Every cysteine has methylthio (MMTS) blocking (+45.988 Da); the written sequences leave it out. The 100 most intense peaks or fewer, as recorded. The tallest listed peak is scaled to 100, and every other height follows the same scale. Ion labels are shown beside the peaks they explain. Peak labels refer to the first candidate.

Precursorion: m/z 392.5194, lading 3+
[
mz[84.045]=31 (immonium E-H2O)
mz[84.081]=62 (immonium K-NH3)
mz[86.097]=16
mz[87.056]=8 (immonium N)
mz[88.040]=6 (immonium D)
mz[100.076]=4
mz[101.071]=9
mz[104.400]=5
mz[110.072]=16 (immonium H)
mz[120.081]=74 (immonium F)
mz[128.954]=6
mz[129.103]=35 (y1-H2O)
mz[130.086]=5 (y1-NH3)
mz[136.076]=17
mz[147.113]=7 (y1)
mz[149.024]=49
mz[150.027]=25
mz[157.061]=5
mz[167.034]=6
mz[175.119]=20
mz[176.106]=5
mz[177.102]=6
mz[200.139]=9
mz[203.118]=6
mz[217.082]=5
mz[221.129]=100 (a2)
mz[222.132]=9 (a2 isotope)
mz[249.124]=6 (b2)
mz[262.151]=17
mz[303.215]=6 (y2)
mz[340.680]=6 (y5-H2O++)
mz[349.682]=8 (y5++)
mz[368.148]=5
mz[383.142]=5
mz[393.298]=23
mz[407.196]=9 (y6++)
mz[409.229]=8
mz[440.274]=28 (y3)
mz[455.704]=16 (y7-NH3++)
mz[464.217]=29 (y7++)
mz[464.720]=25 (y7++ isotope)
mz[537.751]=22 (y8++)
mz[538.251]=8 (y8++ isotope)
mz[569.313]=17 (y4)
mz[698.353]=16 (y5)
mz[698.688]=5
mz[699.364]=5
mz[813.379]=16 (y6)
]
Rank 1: TFNDEEHRK
Match confidence: 0.99
Precursor error: -0.3 ppm; Share of listed intensity explained: 68%; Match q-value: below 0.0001; Protein match: Ataxin-10 homolog (CTR86, P25355); Species: Saccharomyces cerevisiae; Neutral mass: 1174.536 Da; Stretches of unproven order: none

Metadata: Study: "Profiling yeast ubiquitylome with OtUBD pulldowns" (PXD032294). The sample derives from Saccharomyces cerevisiae. Proteolysis: trypsin. Analysis was carried out on Q Exactive.